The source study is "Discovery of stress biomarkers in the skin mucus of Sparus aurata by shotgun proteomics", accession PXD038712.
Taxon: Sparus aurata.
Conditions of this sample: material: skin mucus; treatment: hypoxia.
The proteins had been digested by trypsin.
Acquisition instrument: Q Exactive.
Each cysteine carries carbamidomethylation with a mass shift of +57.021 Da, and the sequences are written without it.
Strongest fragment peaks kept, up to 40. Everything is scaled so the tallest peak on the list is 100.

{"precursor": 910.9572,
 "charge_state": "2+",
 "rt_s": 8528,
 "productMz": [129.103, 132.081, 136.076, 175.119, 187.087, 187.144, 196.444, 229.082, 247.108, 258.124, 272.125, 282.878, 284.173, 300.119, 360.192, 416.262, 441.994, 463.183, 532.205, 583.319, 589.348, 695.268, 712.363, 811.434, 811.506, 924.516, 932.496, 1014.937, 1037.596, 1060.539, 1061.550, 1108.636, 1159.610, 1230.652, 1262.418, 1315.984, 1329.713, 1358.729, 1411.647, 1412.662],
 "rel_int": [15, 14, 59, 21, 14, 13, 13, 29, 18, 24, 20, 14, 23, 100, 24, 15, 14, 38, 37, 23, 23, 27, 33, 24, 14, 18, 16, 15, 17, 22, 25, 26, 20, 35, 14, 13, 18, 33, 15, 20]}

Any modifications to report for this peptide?
Yes, namely acetylation on the N-terminus.

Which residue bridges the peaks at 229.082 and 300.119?
It works out to 71.037, which fits alanine (A) (residue mass 71.037).

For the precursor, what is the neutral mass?
1819.900 Da, obtained as 2 × (m/z − 1.00728).

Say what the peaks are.
284.173 y_2
583.319 y_5
712.363 y_6
811.434 y_7
924.516 y_8
1037.596 y_9
1108.636 y_10
1358.729 y_12
229.082 b_2
300.119 b_3
463.183 b_4
129.103 y_1-H2O
532.205 b_5-H2O
695.268 b_6-H2O
272.125 a_3
136.076 Y immonium

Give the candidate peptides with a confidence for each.
[Acetyl]-ADAYSYALLVELGEHK (almost certain, 99%)
Probably mixed in: YTLLVAVENEVPFAVR, charge 2, m/z 910.50; its peaks: y_1 175.119, y_5 589.348, y_9 1060.539, y_10 1159.610, y_11 1230.652, y_12 1329.713